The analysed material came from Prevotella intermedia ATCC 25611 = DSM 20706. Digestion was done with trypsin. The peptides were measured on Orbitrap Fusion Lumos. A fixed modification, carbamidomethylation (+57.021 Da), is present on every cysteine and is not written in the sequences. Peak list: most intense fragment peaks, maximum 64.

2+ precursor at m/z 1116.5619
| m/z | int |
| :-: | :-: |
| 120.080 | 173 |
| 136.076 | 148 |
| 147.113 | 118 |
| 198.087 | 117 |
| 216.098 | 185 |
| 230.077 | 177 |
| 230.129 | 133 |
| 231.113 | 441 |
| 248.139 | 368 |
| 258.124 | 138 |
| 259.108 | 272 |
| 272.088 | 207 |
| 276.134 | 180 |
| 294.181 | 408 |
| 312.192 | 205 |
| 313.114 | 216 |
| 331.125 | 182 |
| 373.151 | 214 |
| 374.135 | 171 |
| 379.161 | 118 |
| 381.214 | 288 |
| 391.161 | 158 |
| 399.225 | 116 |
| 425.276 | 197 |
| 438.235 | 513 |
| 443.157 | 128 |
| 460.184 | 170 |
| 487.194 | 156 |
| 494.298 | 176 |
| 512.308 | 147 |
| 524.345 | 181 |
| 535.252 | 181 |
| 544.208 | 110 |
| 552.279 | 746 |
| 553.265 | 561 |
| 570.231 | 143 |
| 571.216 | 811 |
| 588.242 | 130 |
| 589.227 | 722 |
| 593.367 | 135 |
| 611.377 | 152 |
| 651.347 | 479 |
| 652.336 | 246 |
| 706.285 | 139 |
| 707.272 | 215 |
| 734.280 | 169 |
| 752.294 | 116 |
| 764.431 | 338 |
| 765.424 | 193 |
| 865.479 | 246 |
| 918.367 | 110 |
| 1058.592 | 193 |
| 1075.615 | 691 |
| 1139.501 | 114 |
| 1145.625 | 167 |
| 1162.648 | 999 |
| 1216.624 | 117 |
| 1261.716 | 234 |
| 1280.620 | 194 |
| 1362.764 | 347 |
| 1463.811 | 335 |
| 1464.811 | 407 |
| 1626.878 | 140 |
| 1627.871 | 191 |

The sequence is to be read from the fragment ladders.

The precursor is at m/z 1116.5619, its charge is 2+, and its neutral mass is 2231.109 Da.

With water plus a proton (19.018) as the starting point, the y ladder from the C-terminus reads:
y1 147.113: +128.095 = K
y2 294.181: +147.068 = F
y3 381.214: +87.033 = S
y4 438.235: +57.021 = G
y5 552.279: +114.044 = N
y6 651.347: +99.068 = V
y7 764.431: +113.084 = L/I
y8 865.479: +101.048 = T
y10 1075.615: +210.136 = tentatively L/I + P, order unknown
y11 1162.648: +87.033 = S
y12 1261.716: +99.068 = V
y13 1362.764: +101.048 = T
y14 1463.811: +101.047 = T
y15 1626.878: +163.067 = Y
Going from the last y ion to the whole peptide (MH+): 605.24 = an unresolved gap

b-ion ladder, read starting at the N-terminus, from a single proton (1.007):
b2 276.134: +275.127 = tentatively F + Q, or K + M(+15.99), order unknown
b3 391.161: +115.027 = D

b 391.161 plus y 1626.878 differs from the neutral mass plus two protons by 215.08 = tentatively N + T, or Q + S, order unknown

That gives <gap 275.127>D<gap 215.08>YTTVS<gap 210.136>TLVNGSFK; these steps do not settle the rest. I and L are not distinguished.

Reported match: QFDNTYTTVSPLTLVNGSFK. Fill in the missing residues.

- QF: calculated 275.127, observed 275.127
- NT: calculated 215.091, observed 215.08
- PL: calculated 210.137, observed 210.136
Peptide mass: 2231.111 Da (calculated).

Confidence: 0.99
Fragment annotation: 120.080 [Imm-F], 136.076 [Imm-Y], 147.113 [y1], 198.087 [int(NT-H2O)], 216.098 [int(NT)], 230.077 [int(DN)], 248.139 [a2], 258.124 [b2-H2O], 259.108 [b2-NH3], 276.134 [b2], 294.181 [y2], 312.192 [int(PLT)], 313.114 [int(DNT-H2O)], 331.125 [int(DNT)], 373.151 [b3-H2O], 374.135 [b3-NH3], 379.161 [int(NTY)], 381.214 [y3], 391.161 [b3], 399.225 [int(SPLT)], 425.276 [int(PLTL)], 438.235 [y4], 487.194 [b4-H2O], 524.345 [int(PLTLV)], 535.252 [y5-NH3], 552.279 [y5], 588.242 [b5-H2O], 589.227 [b5-NH3], 651.347 [y6], 752.294 [b6-NH3], 764.431 [y7], 865.479 [y8], 1058.592 [y10-NH3], 1075.615 [y10], 1139.501 [b10-H2O], 1145.625 [y11-NH3], 1162.648 [y11], 1261.716 [y12], 1362.764 [y13], 1463.811 [y14], 1464.811 [y14 13C], 1626.878 [y15], 1627.871 [y15 13C]